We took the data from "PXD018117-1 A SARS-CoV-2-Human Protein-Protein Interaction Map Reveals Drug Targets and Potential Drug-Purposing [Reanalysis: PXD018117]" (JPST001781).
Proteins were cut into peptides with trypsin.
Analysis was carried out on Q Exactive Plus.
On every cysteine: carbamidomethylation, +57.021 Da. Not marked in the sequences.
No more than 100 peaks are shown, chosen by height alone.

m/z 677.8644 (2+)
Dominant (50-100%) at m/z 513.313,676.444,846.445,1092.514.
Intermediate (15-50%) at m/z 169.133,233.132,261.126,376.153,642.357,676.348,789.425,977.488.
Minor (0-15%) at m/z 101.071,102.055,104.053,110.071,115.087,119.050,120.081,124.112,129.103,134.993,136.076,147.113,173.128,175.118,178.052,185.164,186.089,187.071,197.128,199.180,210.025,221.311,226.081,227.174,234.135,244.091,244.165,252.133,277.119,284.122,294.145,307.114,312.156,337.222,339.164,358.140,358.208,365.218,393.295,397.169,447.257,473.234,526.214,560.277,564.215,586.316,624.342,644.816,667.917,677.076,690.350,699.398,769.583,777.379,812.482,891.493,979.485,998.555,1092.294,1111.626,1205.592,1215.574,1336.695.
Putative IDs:
* QDIGEILIDNPK (fairly confident, 90%)
Chemical formula: C59H99N15O21
Monoisotopic mass: 1353.7140 Da
Precursor error: +0.2 ppm
Bonds covered: 9 of 11
Residues whose order the peaks leave open: Q1-D2, G4-E5
Assignments:
ion	m/z
a1	101.071
E immonium	102.055
y1-H2O	129.103
y1	147.113
b2-H2O	226.081
b2	244.091
y2	244.165
b3-H2O	339.164
y3	358.208
b4-NH3	397.169
y4	473.234
b5-NH3	526.214
y5	586.316
y6	699.398
y7	812.482
y9	998.555
y10	1111.626